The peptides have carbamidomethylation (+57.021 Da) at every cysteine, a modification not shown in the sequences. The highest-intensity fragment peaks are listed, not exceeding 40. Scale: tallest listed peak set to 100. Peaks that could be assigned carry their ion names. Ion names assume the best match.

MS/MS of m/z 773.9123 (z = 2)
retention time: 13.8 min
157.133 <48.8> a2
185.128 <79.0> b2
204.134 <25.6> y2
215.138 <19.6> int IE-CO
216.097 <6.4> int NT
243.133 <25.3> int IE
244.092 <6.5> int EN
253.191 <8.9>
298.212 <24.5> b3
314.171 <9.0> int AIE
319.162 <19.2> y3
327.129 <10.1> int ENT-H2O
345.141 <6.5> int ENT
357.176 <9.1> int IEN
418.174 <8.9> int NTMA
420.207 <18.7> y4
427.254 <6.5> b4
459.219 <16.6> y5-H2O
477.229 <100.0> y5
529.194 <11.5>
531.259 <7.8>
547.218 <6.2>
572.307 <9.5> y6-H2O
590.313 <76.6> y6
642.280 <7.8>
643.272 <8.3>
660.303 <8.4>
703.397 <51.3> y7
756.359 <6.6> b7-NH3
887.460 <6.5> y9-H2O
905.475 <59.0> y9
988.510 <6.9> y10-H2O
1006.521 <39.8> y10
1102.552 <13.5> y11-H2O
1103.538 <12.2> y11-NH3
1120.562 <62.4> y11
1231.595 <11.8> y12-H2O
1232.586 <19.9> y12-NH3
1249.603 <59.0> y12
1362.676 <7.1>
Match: LAIENTMALLGTDGK - near certain, 99%
Precursor error: +1.8 ppm
Explained intensity: 93%
Cleavages seen: 11 of 14
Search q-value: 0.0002
Observed mass: 1545.810 Da
Order not fixed by the main ion series: L1-A2, M7-A8, G14-K15

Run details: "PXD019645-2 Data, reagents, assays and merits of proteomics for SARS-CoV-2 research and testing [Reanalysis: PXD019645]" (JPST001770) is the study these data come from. The proteins had been digested by trypsin. Instrument = Orbitrap Fusion Lumos.